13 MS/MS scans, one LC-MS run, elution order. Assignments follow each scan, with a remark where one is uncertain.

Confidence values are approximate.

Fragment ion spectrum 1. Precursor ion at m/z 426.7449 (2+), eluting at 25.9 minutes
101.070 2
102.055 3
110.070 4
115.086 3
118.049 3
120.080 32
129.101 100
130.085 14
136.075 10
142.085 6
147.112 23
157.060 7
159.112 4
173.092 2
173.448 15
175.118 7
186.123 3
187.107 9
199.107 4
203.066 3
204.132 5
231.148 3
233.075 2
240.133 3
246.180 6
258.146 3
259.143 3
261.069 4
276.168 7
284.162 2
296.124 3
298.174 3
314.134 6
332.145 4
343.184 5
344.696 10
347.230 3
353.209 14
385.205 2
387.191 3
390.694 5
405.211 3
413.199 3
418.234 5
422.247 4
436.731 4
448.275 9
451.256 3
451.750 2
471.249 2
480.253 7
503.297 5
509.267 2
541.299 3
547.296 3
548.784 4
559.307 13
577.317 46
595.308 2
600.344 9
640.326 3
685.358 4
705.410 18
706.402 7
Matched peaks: 147.112 y1 | 246.180 y2 | 347.230 y3 | 448.275 y4 | 577.317 y5 | 705.410 y6 | 353.209 y6++ | 276.168 b2 | 405.211 b3 | 129.101 y1-H2O | 130.085 y1-NH3 | 559.307 y5-H2O | 344.696 y6-NH3++ | 259.143 b2-NH3 | 418.234 prec-NH3++ | 240.133 KE-H2O internal | 258.146 KE internal | 314.134 ETT-H2O internal | 332.145 ETT internal | 102.055 imm. E | 120.080 imm. F
Top candidate: FKETTVK (confidence 99%)

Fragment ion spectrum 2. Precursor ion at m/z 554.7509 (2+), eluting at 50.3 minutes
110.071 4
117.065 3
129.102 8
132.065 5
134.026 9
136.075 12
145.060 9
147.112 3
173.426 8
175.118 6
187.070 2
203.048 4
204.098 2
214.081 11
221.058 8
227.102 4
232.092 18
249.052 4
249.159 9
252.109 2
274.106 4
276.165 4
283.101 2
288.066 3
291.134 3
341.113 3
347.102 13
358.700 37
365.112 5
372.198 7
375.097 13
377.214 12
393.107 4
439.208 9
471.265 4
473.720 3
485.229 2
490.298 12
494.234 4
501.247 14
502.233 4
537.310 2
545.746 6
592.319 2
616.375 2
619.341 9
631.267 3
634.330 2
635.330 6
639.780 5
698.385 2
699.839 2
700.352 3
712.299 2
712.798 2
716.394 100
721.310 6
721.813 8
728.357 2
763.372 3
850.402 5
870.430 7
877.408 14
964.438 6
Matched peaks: 175.118 y1 | 276.165 y2 | 377.214 y3 | 490.298 y4 | 619.341 y5 | 716.394 y6 | 358.700 y6++ | 877.408 y7 | 439.208 y7++ | 964.438 y8 | 145.060 b2 | 232.092 b3 | 393.107 b4 | 698.385 y6-H2O | 473.720 y8-H2O++ | 502.233 y9-H2O++ | 214.081 b3-H2O | 375.097 b4-H2O | 117.065 a2 | 204.098 a3 | 365.112 a4 | 545.746 prec-H2O++ | 221.058 SC[+58.0055]-CO internal | 227.102 PE internal | 249.052 SC[+58.0055] internal
Top candidate: SGSC[+58.0055]PELTTR (confidence 90%)

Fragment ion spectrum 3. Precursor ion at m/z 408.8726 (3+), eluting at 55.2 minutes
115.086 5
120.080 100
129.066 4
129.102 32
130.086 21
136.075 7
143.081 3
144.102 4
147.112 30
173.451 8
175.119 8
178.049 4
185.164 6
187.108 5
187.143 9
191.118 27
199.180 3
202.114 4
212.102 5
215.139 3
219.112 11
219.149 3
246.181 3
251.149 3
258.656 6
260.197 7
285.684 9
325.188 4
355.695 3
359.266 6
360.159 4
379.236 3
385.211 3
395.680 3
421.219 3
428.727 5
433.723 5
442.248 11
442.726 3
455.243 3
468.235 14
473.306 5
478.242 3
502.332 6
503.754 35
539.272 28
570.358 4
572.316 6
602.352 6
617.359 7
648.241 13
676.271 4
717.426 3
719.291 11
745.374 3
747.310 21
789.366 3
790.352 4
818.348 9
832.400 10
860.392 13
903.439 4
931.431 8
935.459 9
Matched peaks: 147.112 y1 | 260.197 y2 | 359.266 y3 | 717.426 y6 | 935.459 y8 | 468.235 y8++ | 503.754 y9++ | 539.272 y10++ | 219.112 b2 | 129.102 y1-H2O | 130.086 y1-NH3 | 191.118 a2 | 115.086 AA-CO internal | 129.066 AG internal | 143.081 AA internal | 120.080 imm. F
Top candidate: FAAGC[+58.0055]SRDVIK (confidence 90%)

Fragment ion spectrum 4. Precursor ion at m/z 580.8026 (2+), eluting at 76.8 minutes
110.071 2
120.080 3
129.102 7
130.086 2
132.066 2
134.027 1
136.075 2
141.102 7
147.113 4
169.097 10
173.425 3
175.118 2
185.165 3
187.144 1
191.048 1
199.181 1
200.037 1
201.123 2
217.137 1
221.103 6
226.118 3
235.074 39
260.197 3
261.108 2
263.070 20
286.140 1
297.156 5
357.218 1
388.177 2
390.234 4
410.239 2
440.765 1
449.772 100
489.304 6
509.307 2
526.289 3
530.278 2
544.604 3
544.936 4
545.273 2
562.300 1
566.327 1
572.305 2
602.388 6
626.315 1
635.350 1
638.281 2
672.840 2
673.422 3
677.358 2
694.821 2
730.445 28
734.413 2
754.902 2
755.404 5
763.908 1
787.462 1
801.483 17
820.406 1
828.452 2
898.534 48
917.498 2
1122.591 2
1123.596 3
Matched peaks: 147.113 y1 | 390.234 y4 | 489.304 y5 | 602.388 y6 | 673.422 y7 | 730.445 y8 | 801.483 y9 | 898.534 y10 | 449.772 y10++ | 530.278 y11++ | 263.070 b2 | 129.102 y1-H2O | 130.086 y1-NH3 | 440.765 y10-H2O++ | 235.074 a2 | 141.102 PA-CO internal | 169.097 PA internal | 226.118 PAG internal | 297.156 PAGA internal | 410.239 PAGAI internal | 509.307 PAGAIV internal
Top candidate: TC[+58.0055]PAGAIVGSVK (confidence 90%)

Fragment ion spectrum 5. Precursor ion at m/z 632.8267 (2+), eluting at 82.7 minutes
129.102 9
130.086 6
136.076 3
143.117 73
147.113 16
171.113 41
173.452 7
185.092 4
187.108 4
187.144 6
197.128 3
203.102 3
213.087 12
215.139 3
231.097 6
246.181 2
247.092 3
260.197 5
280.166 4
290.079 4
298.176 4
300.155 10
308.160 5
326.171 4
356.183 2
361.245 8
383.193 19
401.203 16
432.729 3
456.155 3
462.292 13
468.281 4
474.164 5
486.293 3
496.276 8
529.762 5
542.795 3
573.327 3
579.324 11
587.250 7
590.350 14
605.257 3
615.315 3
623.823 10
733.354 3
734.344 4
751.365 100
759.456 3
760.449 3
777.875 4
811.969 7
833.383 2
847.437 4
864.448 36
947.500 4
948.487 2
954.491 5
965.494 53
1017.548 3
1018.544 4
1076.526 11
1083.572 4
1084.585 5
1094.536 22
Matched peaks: 147.113 y1 | 260.197 y2 | 361.245 y3 | 462.292 y4 | 590.350 y5 | 751.365 y6 | 864.448 y7 | 432.729 y7++ | 965.494 y8 | 1094.536 y9 | 171.113 b2 | 300.155 b3 | 401.203 b4 | 129.102 y1-H2O | 130.086 y1-NH3 | 573.327 y5-NH3 | 733.354 y6-H2O | 734.344 y6-NH3 | 1076.526 y9-H2O | 383.193 b4-H2O | 496.276 b5-H2O | 143.117 a2 | 623.823 prec-H2O++ | 185.092 TT-H2O internal | 187.144 TI-CO internal | 197.128 TI-H2O internal | 203.102 TT internal | 213.087 ET-H2O internal | 215.139 TI internal | 231.097 ET internal | 290.079 C[+58.0055]Q internal
Top candidate: GLETIC[+58.0055]QTTIK (confidence 90%)

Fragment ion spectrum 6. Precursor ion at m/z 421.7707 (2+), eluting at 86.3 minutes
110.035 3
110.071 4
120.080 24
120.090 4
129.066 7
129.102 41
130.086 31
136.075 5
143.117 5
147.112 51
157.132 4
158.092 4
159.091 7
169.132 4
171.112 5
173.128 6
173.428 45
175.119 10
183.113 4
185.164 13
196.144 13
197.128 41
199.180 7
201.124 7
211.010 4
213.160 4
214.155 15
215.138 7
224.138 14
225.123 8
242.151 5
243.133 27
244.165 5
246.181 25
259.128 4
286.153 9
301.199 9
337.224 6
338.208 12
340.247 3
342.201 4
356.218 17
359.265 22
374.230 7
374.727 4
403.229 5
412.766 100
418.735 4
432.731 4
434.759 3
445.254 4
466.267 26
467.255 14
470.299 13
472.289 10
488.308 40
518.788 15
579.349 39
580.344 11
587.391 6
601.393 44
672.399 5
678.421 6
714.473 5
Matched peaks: 147.112 y1 | 246.181 y2 | 359.265 y3 | 488.308 y4 | 601.393 y5 | 301.199 y5++ | 714.473 y6 | 242.151 b2 | 129.102 y1-H2O | 130.086 y1-NH3 | 470.299 y4-H2O | 224.138 b2-H2O | 225.123 b2-NH3 | 337.224 b3-H2O | 338.208 b3-NH3 | 466.267 b4-H2O | 467.255 b4-NH3 | 579.349 b5-H2O | 678.421 b6-H2O | 214.155 a2 | 412.766 prec-H2O++ | 185.164 LV-CO internal | 213.160 LV internal | 215.138 LE-CO internal | 243.133 LE internal | 342.201 ELV internal | 356.218 LLE internal
Top candidate: QLLELVK (confidence 99%)

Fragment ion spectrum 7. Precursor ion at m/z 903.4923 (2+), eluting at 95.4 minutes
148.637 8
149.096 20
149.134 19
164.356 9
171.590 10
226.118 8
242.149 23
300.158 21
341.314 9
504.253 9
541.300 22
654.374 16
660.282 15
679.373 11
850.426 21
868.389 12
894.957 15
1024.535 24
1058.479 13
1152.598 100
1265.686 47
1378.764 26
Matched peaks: 1024.535 y8 | 1152.598 y10 | 1265.686 y11 | 1378.764 y12 | 300.158 b3 | 541.300 b5 | 654.374 b6 | 504.253 y8-NH3++ | 242.149 LQ internal
Top candidate: GELQLIGATTINEYRK (confidence 90%)

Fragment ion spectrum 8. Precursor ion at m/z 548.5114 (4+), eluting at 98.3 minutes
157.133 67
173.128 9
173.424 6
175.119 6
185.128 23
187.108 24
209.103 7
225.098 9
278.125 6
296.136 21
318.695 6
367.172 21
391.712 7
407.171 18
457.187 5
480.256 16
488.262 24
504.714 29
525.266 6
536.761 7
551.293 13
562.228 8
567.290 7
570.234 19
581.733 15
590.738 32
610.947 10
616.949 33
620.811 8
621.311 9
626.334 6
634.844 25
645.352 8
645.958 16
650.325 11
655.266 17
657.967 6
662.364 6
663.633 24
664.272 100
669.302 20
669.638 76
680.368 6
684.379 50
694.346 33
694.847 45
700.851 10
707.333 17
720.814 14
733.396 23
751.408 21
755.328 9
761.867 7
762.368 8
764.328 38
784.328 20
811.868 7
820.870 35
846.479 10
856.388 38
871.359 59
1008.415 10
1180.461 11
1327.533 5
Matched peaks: 175.119 y1 | 407.171 y3 | 570.234 y4 | 669.302 y5 | 784.328 y6 | 871.359 y7 | 1008.415 y8 | 504.714 y8++ | 562.228 y9++ | 1180.461 y10 | 590.738 y10++ | 1327.533 y11 | 664.272 y11++ | 720.814 y12++ | 764.328 y13++ | 820.870 y14++ | 856.388 y15++ | 616.949 y16+++ | 645.958 y17+++ | 669.638 y18+++ | 707.333 y19+++ | 185.128 b2 | 480.256 b5 | 551.293 b6 | 751.408 b8 | 761.867 b15++ | 581.733 y10-H2O++ | 655.266 y11-H2O++ | 755.328 y13-H2O++ | 811.868 y14-H2O++ | 733.396 b8-H2O | 846.479 b9-H2O | 157.133 a2 | 209.103 HA internal | 225.098 SH internal | 278.125 ASH-H2O internal | 296.136 ASH internal | 367.172 ASHA internal | 762.368 b15++ 13C
Top candidate: AIASHALSIFGDHSDVYAC[+58.0055]R (confidence 45%); alternatively ALASHALSIFGDHSDVYAC[+58.0055]R (confidence 45%)
Mass alone cannot separate the I and L versions.

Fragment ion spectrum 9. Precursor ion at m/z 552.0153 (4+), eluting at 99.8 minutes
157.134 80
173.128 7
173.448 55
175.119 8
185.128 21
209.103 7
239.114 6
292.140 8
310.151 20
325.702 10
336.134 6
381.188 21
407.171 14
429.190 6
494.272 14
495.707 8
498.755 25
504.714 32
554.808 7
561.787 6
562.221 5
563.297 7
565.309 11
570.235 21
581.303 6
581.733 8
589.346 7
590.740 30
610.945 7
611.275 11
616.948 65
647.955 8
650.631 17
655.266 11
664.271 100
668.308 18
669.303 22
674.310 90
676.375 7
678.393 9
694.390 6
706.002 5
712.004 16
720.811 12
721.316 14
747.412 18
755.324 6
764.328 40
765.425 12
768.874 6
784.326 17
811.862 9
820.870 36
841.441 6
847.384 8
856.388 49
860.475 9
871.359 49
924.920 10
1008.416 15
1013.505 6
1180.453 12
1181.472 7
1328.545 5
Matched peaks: 175.119 y1 | 336.134 y2 | 407.171 y3 | 570.235 y4 | 669.303 y5 | 784.326 y6 | 871.359 y7 | 1008.416 y8 | 504.714 y8++ | 562.221 y9++ | 590.740 y10++ | 664.271 y11++ | 720.811 y12++ | 764.328 y13++ | 820.870 y14++ | 856.388 y15++ | 924.920 y16++ | 616.948 y16+++ | 650.631 y17+++ | 674.310 y18+++ | 712.004 y19+++ | 185.128 b2 | 494.272 b5 | 565.309 b6 | 678.393 b7 | 765.425 b8 | 768.874 b15++ | 495.707 y8-H2O++ | 581.733 y10-H2O++ | 655.266 y11-H2O++ | 755.324 y13-H2O++ | 811.862 y14-H2O++ | 847.384 y15-H2O++ | 747.412 b8-H2O | 157.134 a2 | 209.103 HA internal | 239.114 TH internal | 292.140 ATH-H2O internal | 310.151 ATH internal | 381.188 ATHA internal | 721.316 y12++ 13C
Top candidate: ALATHALSIFGDHSDVYAC[+58.0055]R (confidence 90%)

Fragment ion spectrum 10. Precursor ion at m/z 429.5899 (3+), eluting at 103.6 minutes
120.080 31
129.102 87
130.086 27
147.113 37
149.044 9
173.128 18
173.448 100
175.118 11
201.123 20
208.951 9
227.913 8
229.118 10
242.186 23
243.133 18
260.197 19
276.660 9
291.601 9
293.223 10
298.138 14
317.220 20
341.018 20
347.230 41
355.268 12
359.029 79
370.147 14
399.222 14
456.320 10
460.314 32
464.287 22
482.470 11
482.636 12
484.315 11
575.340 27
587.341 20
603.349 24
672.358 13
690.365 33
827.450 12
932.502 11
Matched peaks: 147.113 y1 | 260.197 y2 | 347.230 y3 | 460.314 y4 | 575.340 y5 | 690.365 y6 | 932.502 y8 | 587.341 y10++ | 242.186 b2 | 355.268 b3 | 484.315 b4 | 827.450 b7 | 129.102 y1-H2O | 130.086 y1-NH3 | 672.358 y6-H2O | 456.320 a4
Top candidate: IKIELDDLSLK (confidence 99%)

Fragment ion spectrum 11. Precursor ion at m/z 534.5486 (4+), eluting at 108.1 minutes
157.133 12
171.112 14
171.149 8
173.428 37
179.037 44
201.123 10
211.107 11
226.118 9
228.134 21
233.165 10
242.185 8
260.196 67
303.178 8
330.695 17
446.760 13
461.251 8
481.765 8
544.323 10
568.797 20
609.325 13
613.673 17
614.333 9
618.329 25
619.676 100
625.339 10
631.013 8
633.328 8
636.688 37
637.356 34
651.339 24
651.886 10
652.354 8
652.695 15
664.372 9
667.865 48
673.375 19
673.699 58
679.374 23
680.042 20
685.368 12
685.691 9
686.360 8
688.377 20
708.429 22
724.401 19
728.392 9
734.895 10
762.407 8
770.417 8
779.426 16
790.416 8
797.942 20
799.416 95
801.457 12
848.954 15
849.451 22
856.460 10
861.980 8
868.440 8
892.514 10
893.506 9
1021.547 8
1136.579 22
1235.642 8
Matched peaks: 260.196 y2 | 651.339 y5 | 779.426 y6 | 892.514 y7 | 446.760 y7++ | 1021.547 y8 | 1136.579 y9 | 568.797 y9++ | 1235.642 y10 | 618.329 y10++ | 667.865 y11++ | 724.401 y12++ | 797.942 y13++ | 861.980 y14++ | 636.688 y16+++ | 679.374 y17+++ | 228.134 b2 | 688.377 b6 | 801.457 b7 | 242.185 y2-H2O | 633.328 y5-H2O | 762.407 y6-NH3 | 609.325 y10-H2O++ | 211.107 b2-NH3 | 461.251 ANKF internal
Top candidate: VQANKFIVVDELKFDEIK (confidence 99%)

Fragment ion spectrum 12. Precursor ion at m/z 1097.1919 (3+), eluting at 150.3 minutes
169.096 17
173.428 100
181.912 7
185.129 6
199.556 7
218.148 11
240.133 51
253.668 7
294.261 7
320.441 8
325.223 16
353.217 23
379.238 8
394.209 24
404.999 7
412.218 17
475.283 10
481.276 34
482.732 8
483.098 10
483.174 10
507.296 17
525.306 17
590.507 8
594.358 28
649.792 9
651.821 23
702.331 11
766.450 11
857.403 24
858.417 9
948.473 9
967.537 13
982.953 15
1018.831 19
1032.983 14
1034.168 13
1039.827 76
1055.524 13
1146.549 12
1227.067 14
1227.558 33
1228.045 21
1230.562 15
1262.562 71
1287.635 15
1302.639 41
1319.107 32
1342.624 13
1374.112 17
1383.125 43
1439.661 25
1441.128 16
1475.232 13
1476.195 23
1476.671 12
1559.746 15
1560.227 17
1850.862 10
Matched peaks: 218.148 y2 | 1302.639 y11 | 651.821 y11++ | 982.953 y17++ | 1146.549 y20++ | 1227.067 y21++ | 1262.562 y22++ | 1319.107 y23++ | 1383.125 y24++ | 1439.661 y25++ | 1039.827 y28+++ | 412.218 b5 | 525.306 b6 | 766.450 b8 | 1230.562 y22-CH4SO++ | 1374.112 y24-H2O++ | 394.209 b5-H2O | 507.296 b6-H2O | 240.133 APA internal | 353.217 PAAI internal | 481.276 PAAIQ internal | 594.358 PAAIQI internal | 1227.558 y21++ 13C
Top candidate: TAPAAIQIAC[+58.0055]DLVDEGM[+15.9949]ITPEEAVC[+58.0055]RIEAK (confidence 90%)

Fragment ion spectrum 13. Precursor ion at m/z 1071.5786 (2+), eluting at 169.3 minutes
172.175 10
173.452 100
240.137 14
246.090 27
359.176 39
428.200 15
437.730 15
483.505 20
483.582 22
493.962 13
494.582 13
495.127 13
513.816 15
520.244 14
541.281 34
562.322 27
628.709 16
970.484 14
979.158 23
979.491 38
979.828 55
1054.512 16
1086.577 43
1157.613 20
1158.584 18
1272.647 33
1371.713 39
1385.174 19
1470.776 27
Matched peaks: 562.322 y6 | 1086.577 y11 | 1157.613 y12 | 1272.647 y13 | 1371.713 y14 | 1470.776 y15 | 246.090 b2 | 359.176 b3 | 541.281 b5-H2O
Top candidate: MNIISIVVDAPQDAISALSGK (confidence 90%)

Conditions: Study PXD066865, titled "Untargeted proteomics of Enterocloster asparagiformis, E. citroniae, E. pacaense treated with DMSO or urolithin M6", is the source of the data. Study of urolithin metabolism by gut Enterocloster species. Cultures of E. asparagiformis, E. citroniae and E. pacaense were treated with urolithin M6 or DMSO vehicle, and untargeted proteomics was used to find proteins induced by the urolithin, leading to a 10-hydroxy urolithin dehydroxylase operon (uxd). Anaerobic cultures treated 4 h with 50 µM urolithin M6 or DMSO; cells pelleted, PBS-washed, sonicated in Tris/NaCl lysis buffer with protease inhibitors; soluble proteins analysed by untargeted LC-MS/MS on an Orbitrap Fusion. The sample: material: cell lysate; treatment: vehicle (DMSO); time: 4 h. Cleavage enzyme: trypsin. The mass spectrometer used for acquisition was Orbitrap Fusion.